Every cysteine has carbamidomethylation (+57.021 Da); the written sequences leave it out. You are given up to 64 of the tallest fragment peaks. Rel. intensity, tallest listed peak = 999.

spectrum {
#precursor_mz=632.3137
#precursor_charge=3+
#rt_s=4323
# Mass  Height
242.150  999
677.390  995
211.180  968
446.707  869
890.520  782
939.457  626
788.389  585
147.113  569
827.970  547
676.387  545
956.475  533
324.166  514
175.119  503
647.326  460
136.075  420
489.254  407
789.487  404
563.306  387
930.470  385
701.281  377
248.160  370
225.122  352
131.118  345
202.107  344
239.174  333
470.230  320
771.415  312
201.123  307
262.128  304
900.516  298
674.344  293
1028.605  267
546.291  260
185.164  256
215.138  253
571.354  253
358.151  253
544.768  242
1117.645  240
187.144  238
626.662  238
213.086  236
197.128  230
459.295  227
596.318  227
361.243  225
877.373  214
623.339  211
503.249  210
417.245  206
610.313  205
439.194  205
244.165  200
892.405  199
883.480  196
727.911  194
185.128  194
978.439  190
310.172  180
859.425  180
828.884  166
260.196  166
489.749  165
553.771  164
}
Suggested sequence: (+26.02)-IVYGHLDDPANQEIER, probability 0.85; anything else, probability 0.15
Monoisotopic mass: 1893.9221 Da
Intensity explained: 26%
Bond coverage: 9 of 15
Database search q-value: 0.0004
Species: Mus musculus
Fragment assignments: [(211.180, "a2+"), (939.457, "b8+"), (788.389, "y6+"), (956.475, "y8+"), (175.119, "y1+"), (136.075, "imm. Y"), (239.174, "b2+"), (470.230, "b8++"), (674.344, "y5+"), (546.291, "y4+"), (358.151, "internal YGH"), (596.318, "b5+"), (417.245, "y3+"), (859.425, "y7+"), (828.884, "y14++")]

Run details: Species: Mus musculus. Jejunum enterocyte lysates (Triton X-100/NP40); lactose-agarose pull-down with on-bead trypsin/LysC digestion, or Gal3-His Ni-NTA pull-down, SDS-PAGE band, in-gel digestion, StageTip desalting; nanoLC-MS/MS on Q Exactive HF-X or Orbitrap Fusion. Proteolysis: trypsin. MS/MS fragmentation: HCD.